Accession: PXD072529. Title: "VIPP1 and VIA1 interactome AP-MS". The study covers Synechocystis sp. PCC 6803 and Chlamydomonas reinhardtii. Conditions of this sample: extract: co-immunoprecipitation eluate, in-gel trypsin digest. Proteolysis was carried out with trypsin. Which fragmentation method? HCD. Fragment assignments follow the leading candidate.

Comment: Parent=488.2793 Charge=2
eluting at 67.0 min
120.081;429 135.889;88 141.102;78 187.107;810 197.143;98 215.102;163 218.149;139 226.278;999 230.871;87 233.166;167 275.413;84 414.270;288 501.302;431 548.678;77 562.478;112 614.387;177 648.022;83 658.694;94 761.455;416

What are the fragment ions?
m/z 218.149: y2 +AK
m/z 414.270: y4 +PV
m/z 501.302: y5 +S
m/z 614.387: y6 +I
m/z 761.455: y7 +F
m/z 215.102: b2 +DV
m/z 187.107: a2
m/z 120.081: imm. F

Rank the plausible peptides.
DVFISPVAK (99%)